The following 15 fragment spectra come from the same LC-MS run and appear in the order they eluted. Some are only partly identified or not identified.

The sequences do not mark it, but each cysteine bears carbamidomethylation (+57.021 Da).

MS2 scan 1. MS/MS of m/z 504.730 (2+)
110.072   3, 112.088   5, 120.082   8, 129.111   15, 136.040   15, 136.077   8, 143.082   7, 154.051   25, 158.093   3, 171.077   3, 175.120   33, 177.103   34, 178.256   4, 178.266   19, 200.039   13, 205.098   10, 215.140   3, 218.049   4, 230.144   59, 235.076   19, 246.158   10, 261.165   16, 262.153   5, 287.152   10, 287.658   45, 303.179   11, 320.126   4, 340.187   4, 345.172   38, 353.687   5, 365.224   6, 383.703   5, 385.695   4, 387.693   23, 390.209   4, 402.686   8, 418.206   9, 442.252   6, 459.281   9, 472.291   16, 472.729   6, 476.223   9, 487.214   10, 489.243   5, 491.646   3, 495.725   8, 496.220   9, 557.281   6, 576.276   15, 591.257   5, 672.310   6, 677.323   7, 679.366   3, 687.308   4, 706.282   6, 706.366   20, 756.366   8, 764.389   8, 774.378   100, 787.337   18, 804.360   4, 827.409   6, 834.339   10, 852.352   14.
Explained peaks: -
Interpretation: no reliable match

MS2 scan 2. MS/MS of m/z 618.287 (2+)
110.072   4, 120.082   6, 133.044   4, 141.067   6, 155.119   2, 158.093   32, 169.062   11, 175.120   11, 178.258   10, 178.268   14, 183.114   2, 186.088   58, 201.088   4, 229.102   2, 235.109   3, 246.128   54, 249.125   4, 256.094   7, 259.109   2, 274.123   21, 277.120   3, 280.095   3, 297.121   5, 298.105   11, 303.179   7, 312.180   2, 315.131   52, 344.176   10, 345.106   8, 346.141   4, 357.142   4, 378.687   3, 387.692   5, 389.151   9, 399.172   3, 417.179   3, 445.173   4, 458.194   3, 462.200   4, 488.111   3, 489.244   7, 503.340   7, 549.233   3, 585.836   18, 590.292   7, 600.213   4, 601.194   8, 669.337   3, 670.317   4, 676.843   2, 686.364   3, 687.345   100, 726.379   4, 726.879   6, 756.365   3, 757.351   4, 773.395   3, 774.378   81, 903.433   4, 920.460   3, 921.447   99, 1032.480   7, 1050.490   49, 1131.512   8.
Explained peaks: 175.120: y1+; 303.179: y2+; 489.244: y4+; 590.292: y5+; 687.345: y6+; 344.176: y6++; 774.378: y7+; 387.692: y7++; 921.447: y8+; 1050.490: y9+; 186.088: b2+; 315.131: b3+; 462.200: b4+; 549.233: b5+; 669.337: y6-H2O+; 670.317: y6-NH3+; 756.365: y7-H2O+; 757.351: y7-NH3+; 378.687: y7-H2O++; 903.433: y8-H2O+; 1032.480: y9-H2O+; 169.062: b2-NH3+; 297.121: b3-H2O+; 298.105: b3-NH3+; 445.173: b4-NH3+; 158.093: a2+; 201.088: internal AE; 235.109: internal FS; 249.125: internal EF-CO; 259.109: internal EF-H2O; 277.120: internal EF; 120.082: F immonium
Interpretation: NAEFSPTGQ(+0.98)QR
Estimated confidence: 95%
Alternatives: none in contention

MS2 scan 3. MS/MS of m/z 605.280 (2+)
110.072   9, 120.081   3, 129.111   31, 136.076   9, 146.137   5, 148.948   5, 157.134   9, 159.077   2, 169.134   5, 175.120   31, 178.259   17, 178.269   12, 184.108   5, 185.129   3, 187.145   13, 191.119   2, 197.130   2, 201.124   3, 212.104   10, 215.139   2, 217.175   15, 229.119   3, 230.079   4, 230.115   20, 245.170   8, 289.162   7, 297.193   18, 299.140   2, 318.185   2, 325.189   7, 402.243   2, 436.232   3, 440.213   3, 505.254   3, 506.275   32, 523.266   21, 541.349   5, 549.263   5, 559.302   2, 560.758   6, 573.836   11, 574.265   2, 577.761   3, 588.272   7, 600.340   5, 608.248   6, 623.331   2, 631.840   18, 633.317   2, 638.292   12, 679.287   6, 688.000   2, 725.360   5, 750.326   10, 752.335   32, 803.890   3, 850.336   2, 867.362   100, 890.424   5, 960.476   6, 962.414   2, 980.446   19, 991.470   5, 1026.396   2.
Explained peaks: 175.120: y1+; 289.162: y2+; 436.232: y3+; 523.266: y4+; 638.292: y5+; 752.335: y6+; 867.362: y7+; 980.446: y8+; 230.115: b3+; 505.254: y4-H2O+; 850.336: y7-NH3+; 560.758: y10-H2O++; 212.104: b3-H2O+; 325.189: b4-H2O+; 440.213: b5-H2O+; 159.077: internal GT; 187.145: internal TI-CO; 197.130: internal TI-H2O; 201.124: internal ID-CO; 215.139: internal TI; 229.119: internal ID; 230.079: internal DN; 120.081: F immonium
Interpretation: AGTIDNDSFNR
Estimated confidence: 99%
Alternatives: none in contention

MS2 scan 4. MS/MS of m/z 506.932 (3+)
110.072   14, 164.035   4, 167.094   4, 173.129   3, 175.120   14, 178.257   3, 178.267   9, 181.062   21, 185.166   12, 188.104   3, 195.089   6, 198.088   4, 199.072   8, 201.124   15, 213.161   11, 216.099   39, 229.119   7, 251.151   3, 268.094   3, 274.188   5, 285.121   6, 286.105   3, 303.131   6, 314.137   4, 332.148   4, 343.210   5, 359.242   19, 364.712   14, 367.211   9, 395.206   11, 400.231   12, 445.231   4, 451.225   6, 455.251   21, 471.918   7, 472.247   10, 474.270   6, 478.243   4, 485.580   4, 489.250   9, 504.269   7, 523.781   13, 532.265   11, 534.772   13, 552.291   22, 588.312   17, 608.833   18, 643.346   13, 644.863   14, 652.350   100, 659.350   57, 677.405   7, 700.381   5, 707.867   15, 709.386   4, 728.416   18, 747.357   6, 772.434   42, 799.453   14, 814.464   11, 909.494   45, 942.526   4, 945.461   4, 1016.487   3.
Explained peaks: 175.120: y1+; 359.242: y3+; 474.270: y4+; 588.312: y5+; 659.350: y6+; 772.434: y7+; 909.494: y8+; 455.251: y8++; 523.781: y9++; 552.291: y10++; 608.833: y11++; 652.350: y12++; 216.099: b2+; 303.131: b3+; 747.357: b7+; 643.346: y12-H2O++; 707.867: y13-NH3++; 198.088: b2-H2O+; 199.072: b2-NH3+; 285.121: b3-H2O+; 286.105: b3-NH3+; 188.104: a2+; 167.094: internal GH-CO; 173.129: internal SL-CO; 195.089: internal GH; 201.124: internal SL; 251.151: internal HI; 332.148: internal GHH; 395.206: internal SLGH; 445.231: internal LGHH; 110.072: H immonium
Interpretation: SQSLGHHIANDAIR
Estimated confidence: 99%
Alternatives: none in contention

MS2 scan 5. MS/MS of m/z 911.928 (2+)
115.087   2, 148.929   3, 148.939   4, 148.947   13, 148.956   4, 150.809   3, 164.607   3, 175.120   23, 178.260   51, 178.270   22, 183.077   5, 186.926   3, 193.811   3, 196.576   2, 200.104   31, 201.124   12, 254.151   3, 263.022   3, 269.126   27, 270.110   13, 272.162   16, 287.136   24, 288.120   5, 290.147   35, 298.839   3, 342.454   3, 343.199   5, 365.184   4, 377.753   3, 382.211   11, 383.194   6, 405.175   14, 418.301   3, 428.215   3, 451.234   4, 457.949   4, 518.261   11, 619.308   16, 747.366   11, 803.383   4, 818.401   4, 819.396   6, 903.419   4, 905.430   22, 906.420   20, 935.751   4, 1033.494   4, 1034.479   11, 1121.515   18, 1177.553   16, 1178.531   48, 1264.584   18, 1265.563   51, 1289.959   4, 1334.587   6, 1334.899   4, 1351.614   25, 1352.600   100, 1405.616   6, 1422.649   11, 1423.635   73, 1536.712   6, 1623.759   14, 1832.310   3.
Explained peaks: 175.120: y1+; 290.147: y2+; 405.175: y3+; 518.261: y4+; 619.308: y5+; 747.366: y6+; 818.401: y7+; 905.430: y8+; 1034.479: y9+; 1121.515: y10+; 1178.531: y11+; 1265.563: y12+; 1352.600: y13+; 1423.635: y14+; 1536.712: y15+; 1623.759: y16+; 200.104: b2+; 287.136: b3+; 1334.587: y13-H2O+; 1405.616: y14-H2O+; 803.383: y16-H2O++; 183.077: b2-NH3+; 269.126: b3-H2O+; 270.110: b3-NH3+; 382.211: b4-H2O+; 383.194: b4-NH3+; 903.419: precursor-NH3++; 201.124: internal SL; 254.151: internal SLA-H2O; 272.162: internal SLA; 288.120: internal Q(+0.98)SA; 343.199: internal QTL
Interpretation: AQSLASSGSQ(+0.98)SAQTLDDR
Estimated confidence: 85%
Alternatives: another sequence or form - 15%

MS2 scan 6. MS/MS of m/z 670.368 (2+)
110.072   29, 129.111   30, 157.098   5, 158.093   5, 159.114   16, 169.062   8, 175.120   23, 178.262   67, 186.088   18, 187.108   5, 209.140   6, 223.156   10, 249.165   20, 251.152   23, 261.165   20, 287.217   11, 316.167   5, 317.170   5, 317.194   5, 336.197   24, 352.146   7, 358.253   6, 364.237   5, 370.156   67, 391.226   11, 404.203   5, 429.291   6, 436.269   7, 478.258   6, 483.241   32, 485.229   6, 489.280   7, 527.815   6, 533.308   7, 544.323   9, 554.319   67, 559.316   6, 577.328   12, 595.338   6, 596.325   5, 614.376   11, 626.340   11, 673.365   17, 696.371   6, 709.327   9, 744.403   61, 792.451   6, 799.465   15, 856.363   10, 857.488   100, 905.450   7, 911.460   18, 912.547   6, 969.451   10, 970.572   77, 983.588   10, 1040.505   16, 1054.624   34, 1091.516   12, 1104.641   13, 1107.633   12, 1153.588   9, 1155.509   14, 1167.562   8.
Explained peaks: 175.120: y1+; 317.194: y3+; 544.323: y5+; 673.365: y6+; 744.403: y7+; 857.488: y8+; 970.572: y9+; 1107.633: y10+; 554.319: y10++; 370.156: b3+; 483.241: b4+; 596.325: b5+; 158.093: y1-NH3+; 352.146: b3-H2O+; 223.156: internal HL-CO; 251.152: internal HL; 364.237: internal HLI; 110.072: H immonium
Interpretation: TMHLIAEQVAAR
Estimated confidence: 90%
Alternatives: none in contention

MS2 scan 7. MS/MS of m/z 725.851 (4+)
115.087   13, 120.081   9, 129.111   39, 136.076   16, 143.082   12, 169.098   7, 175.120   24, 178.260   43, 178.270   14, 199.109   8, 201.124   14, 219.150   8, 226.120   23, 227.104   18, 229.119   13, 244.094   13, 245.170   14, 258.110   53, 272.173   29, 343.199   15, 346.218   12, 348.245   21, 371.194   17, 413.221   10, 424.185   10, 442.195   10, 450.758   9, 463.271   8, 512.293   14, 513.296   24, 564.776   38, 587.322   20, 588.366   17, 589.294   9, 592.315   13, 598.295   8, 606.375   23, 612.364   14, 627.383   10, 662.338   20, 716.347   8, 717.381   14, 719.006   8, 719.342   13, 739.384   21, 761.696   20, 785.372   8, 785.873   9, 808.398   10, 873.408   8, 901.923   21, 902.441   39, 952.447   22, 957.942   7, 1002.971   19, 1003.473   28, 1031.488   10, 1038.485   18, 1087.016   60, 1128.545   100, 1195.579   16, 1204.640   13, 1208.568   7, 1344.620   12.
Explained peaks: 175.120: y1+; 808.398: y7+; 873.408: y15++; 901.923: y16++; 952.447: y17++; 1002.971: y18++; 1038.485: y19++; 1087.016: y20++; 1208.568: y22++; 143.082: b2+; 258.110: b3+; 371.194: b4+; 785.372: b22+++; 115.087: a2+; 343.199: a4+; 136.076: Y immonium; 1003.473: y18++ 13C
Interpretation: AADLLDQPATTGATGDRNWHYVAQGDR picked at isotope +1
Estimated confidence: 99%
Alternatives: none in contention

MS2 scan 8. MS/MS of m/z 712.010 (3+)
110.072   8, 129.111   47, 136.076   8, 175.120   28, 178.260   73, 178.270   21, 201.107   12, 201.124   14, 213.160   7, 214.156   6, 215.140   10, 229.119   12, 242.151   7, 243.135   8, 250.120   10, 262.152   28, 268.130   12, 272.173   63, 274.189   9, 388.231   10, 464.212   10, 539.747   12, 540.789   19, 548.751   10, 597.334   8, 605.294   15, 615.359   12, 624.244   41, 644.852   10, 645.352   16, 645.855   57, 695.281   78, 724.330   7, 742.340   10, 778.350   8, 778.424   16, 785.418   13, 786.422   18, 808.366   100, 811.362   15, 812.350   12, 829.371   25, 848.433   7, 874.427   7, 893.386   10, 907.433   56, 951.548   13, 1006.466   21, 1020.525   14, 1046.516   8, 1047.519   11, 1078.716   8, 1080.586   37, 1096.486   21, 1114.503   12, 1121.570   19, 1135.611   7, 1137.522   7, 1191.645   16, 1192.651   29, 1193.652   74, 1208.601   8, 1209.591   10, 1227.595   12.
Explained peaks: 175.120: y1+; 262.152: y2+; 464.212: y4+; 624.244: y5+; 695.281: y6+; 808.366: y7+; 907.433: y8+; 1020.525: y9+; 1121.570: y10+; 1208.601: y11+; 242.151: b2+; 742.340: b7+; 829.371: b8+; 1114.503: b11+; 1227.595: b12+; 724.330: b7-H2O+; 811.362: b8-H2O+; 812.350: b8-NH3+; 1096.486: b11-H2O+; 1209.591: b12-H2O+; 214.156: a2+
Interpretation: QLAEN(+0.98)GQSPSTLVIACSDSR
Estimated confidence: 85%
Alternatives: QLAENGQ(+0.98)SPSTLVIACSDSR - 5%
Same sequence; the site is what is uncertain.

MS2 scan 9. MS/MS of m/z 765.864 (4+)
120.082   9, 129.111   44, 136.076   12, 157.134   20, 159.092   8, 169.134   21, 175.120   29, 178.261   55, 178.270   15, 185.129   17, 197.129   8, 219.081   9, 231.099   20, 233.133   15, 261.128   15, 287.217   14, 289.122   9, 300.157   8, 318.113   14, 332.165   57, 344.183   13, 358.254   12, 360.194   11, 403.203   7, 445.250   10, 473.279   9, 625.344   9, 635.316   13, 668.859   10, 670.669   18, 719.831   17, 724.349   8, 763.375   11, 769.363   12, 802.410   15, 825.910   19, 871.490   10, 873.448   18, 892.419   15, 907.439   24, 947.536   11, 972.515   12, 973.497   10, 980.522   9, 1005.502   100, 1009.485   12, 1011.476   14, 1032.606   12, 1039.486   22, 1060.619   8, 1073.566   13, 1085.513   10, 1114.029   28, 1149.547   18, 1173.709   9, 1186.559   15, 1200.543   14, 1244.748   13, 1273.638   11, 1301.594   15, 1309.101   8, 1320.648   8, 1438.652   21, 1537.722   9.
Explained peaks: 175.120: y1+; 625.344: y5+; 1200.543: y10+; 1301.594: y11+; 1438.652: y12+; 719.831: y12++; 1537.722: y13+; 769.363: y13++; 825.910: y14++; 907.439: y15++; 1005.502: y17++; 670.669: y17+++; 1085.513: y18++; 1114.029: y19++; 1149.547: y20++; 185.129: b2+; 332.165: b3+; 445.250: b4+; 157.134: a2+; 169.134: internal PV-CO; 197.129: internal PV; 233.133: internal IM(+15.99)-CO; 261.128: internal IM(+15.99); 300.157: internal IAD; 318.113: internal ADM; 360.194: internal PVY; 473.279: internal PVYI; 136.076: Y immonium
Interpretation: AIM(+15.99)IADMAGCPVYIVHTSCEQAHEAIR picked at isotope +1
Estimated confidence: 99%
Alternatives: none in contention

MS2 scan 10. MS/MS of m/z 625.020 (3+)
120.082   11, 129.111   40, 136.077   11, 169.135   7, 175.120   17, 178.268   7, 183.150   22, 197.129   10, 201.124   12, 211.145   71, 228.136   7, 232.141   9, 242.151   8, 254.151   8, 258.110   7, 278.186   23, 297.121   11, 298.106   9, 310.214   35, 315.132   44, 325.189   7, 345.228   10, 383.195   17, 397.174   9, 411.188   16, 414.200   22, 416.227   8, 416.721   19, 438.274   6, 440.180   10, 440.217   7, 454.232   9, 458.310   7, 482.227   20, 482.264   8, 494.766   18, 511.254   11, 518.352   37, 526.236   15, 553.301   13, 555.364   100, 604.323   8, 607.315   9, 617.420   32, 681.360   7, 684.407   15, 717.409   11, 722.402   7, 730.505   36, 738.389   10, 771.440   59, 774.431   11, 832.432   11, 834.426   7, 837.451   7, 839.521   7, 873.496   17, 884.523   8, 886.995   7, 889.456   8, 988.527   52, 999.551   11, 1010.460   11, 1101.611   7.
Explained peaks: 175.120: y1+; 232.141: y2+; 345.228: y3+; 458.310: y4+; 555.364: y5+; 278.186: y5++; 684.407: y6+; 771.440: y7+; 884.523: y8+; 999.551: y9+; 886.995: y18++; 254.151: b3+; 604.323: b7+; 717.409: b8+; 774.431: b9+; 873.496: b10+; 988.527: b11+; 494.766: b11++; 1101.611: b12+
Interpretation: VGPGGHVLGVDISEPLIGR picked at isotope +1
Estimated confidence: 99%
Alternatives: none in contention

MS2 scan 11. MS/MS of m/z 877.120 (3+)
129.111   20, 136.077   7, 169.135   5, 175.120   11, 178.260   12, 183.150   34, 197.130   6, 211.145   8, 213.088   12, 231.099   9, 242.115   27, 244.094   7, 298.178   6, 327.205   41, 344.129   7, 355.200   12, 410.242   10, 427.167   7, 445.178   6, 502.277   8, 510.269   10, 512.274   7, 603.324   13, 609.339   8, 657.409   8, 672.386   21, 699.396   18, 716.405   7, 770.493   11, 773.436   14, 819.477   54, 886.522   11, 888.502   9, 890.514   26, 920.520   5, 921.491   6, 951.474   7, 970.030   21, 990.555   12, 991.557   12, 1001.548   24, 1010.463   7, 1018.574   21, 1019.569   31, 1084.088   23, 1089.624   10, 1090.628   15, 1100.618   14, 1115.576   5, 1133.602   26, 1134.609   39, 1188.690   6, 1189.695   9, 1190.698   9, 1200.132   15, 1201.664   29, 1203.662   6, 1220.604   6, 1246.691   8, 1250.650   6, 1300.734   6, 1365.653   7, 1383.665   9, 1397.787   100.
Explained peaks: 175.120: y1+; 510.269: y4+; 609.339: y5+; 819.477: y7+; 410.242: y7++; 890.514: y8+; 1018.574: y9+; 1133.602: y10+; 1246.691: y11+; 888.502: y15++; 970.030: y16++; 1019.569: y17++; 1084.088: y18++; 1134.609: y19++; 1200.132: y20++; 1250.650: y21++; 231.099: b2+; 1010.463: b8+; 1220.604: b10+; 1383.665: b11+; 1001.548: y9-NH3+; 213.088: b2-H2O+; 344.129: b3-H2O+; 445.178: b4-H2O+; 1365.653: b11-H2O+; 183.150: internal PL-CO; 211.145: internal PL; 244.094: internal N(+0.98)Q; 136.077: Y immonium
Interpretation: ETMTEVYRPLYLN(+0.98)QAPLVFTSR
Estimated confidence: 99%
Alternatives: none in contention

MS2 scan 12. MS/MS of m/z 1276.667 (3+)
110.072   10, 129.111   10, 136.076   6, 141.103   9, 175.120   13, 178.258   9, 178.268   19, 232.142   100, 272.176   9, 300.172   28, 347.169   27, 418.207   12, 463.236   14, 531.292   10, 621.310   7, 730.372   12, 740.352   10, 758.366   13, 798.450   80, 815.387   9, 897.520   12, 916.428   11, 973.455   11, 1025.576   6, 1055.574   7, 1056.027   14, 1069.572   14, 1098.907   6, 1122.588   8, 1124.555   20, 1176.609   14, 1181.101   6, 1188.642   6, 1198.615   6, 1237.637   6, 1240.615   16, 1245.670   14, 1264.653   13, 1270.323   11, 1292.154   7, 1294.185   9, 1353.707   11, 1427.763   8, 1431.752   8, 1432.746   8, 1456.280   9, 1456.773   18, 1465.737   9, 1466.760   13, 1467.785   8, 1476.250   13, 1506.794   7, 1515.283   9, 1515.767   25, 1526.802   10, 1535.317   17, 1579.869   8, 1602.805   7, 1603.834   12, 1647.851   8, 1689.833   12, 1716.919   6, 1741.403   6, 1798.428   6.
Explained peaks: 175.120: y1+; 232.142: y2+; 347.169: y3+; 418.207: y4+; 531.292: y5+; 798.450: y8+; 897.520: y9+; 1025.576: y10+; 1188.642: y11+; 1245.670: y12+; 1431.752: y13+; 1602.805: y15+; 1689.833: y16+; 1056.027: y21++; 1124.555: y22++; 1181.101: y23++; 1237.637: y24++; 1294.185: y25++; 1427.763: y28++; 1456.280: y29++; 1506.794: y30++; 1535.317: y31++; 1603.834: y32++; 1176.609: y35+++; 300.172: b2+; 463.236: b3+; 621.310: b5+; 758.366: b6+; 815.387: b7+; 916.428: b8+; 973.455: b9+; 1240.615: b12+; 1353.707: b13+; 1579.869: b15+; 1716.919: b16+; 1069.572: b21++; 1198.615: b24++; 1465.737: b28++; 1515.283: b29++; 1798.428: b35++; 1526.802: y31-NH3++; 740.352: b6-H2O+; 272.176: a2+; 730.372: a6+; 1270.323: precursor-H2O+++; 110.072: H immonium; 136.076: Y immonium; 1432.746: y13+ 13C; 1456.773: y29++ 13C
Interpretation: IWYASHGTGPAVILLHGGLGHSGNWGYQVPGLLAN(+0.98)GR picked at isotope +1
Estimated confidence: 90%
Alternatives: none in contention

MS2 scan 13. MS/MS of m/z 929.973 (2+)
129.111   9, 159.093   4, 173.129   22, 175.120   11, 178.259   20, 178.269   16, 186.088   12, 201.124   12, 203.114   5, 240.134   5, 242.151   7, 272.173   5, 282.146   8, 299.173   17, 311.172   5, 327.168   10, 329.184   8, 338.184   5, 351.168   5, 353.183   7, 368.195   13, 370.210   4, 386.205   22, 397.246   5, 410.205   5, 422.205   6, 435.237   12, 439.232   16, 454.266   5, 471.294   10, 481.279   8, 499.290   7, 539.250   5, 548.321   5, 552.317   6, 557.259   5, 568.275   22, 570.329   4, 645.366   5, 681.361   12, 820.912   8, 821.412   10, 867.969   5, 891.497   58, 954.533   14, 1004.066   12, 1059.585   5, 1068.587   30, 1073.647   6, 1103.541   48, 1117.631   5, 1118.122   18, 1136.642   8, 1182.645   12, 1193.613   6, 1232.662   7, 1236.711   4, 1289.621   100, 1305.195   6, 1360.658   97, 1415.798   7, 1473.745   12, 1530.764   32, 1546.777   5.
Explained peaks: 175.120: y1+; 338.184: y2+; 439.232: y3+; 568.275: y4+; 681.361: y5+; 891.497: y7+; 1103.541: y9+; 1289.621: y10+; 1360.658: y11+; 1473.745: y12+; 1530.764: y13+; 201.124: b2+; 329.184: b3+; 386.205: b4+; 499.290: b5+; 570.329: b6+; 422.205: y3-NH3+; 820.912: y14-H2O++; 311.172: b3-H2O+; 368.195: b4-H2O+; 481.279: b5-H2O+; 552.317: b6-H2O+; 173.129: a2+; 471.294: a5+; 186.088: internal QG; 242.151: internal LQ; 299.173: internal LQG; 370.210: internal QGLA; 159.093: W immonium; 821.412: y14-H2O++ 13C
Interpretation: SLQGLAWN(-17.03)DPIIETYR
Estimated confidence: 75%
Alternatives: another sequence or form - 25%

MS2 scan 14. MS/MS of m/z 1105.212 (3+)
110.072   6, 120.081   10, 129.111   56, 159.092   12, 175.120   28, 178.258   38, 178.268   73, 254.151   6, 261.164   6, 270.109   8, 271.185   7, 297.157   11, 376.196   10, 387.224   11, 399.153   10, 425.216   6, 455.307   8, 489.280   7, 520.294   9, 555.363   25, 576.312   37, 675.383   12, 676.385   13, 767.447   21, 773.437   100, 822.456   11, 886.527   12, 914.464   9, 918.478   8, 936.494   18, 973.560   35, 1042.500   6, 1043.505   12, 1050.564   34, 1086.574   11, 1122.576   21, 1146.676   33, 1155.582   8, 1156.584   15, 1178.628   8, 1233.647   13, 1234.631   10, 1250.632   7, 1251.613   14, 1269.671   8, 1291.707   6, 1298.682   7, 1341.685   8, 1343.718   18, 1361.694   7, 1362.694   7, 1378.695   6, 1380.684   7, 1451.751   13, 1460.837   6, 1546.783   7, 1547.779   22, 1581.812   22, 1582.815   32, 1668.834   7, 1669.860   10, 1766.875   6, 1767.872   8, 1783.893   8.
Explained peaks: 175.120: y1+; 376.196: y3+; 489.280: y4+; 576.312: y5+; 675.383: y6+; 822.456: y7+; 936.494: y8+; 1122.576: y9+; 1250.632: y10+; 1378.695: y11+; 1546.783: y13+; 1086.574: b10+; 1233.647: b11+; 1361.694: b12+; 918.478: y8-H2O+; 297.157: internal PAQ; 387.224: internal VSLS; 425.216: internal PAQQ; 120.081: F immonium; 159.092: W immonium; 1362.694: b12+ 13C
Interpretation: GTSTGNRIWLFQFN(+0.98)GSPAQQWNFVSLSNR
Estimated confidence: 80%
Alternatives: GTSTGNRIWLFQ(+0.98)FNGSPAQQWNFVSLSNR - 10%
Same sequence; the site is what is uncertain.

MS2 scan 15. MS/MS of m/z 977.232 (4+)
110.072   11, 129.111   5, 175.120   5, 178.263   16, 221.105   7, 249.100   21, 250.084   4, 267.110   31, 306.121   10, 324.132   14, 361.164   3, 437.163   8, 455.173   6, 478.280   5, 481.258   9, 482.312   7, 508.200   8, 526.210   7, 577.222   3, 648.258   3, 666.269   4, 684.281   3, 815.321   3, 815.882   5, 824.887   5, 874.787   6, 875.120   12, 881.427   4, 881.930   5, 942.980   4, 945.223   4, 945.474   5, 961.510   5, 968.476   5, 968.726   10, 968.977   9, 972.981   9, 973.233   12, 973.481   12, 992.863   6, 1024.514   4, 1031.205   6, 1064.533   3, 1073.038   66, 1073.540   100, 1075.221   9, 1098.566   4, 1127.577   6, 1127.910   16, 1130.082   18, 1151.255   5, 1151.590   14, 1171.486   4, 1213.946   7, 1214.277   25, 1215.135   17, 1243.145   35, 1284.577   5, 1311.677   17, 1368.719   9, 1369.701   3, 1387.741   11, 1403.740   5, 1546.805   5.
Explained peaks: 175.120: y1+; 482.312: y4+; 961.510: y7+; 481.258: y7++; 942.980: y16++; 1024.514: y17++; 1073.038: y18++; 1243.145: y22++; 1311.677: y23++; 874.787: y23+++; 1403.740: y25++; 992.863: y27+++; 1031.205: y28+++; 1098.566: y30+++; 1127.577: y31+++; 1151.255: y32+++; 1213.946: y34+++; 267.110: b2+; 324.132: b3+; 455.173: b4+; 526.210: b5+; 684.281: b7+; 815.321: b8+; 1171.486: b12+; 1284.577: b13+; 824.887: b17++; 881.427: b18++; 1064.533: y18-NH3++; 249.100: b2-H2O+; 306.121: b3-H2O+; 437.163: b4-H2O+; 508.200: b5-H2O+; 666.269: b7-H2O+; 815.882: b17-H2O++; 972.981: precursor-NH3++++; 110.072: H immonium; 875.120: y23+++ 13C; 881.930: b18++ 13C; 973.233: precursor-NH3++++ 13C; 973.481: precursor-NH3++++ 13C2; 1073.540: y18++ 13C; 1127.910: y31+++ 13C; 1151.590: y32+++ 13C; 1214.277: y34+++ 13C
Interpretation: EHGMASAMN(+0.98)GIALHGGLIPYSGGFLIFSDYCRPPIR
Estimated confidence: 95%
Alternatives: none in contention

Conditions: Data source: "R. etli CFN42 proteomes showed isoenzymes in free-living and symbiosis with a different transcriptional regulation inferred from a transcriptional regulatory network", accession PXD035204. Species of origin: Rhizobium etli CFN 42. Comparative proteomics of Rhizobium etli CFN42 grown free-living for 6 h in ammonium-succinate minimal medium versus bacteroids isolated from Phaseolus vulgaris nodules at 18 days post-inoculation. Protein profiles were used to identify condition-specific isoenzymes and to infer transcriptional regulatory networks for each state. The sample: strain: CFN42; material: bacteroids from root nodules; setting: symbiosis with Phaseolus vulgaris; time: 18 days post-inoculation. Protein digestion was performed with trypsin. Precursors were fragmented using HCD; instrument: LTQ.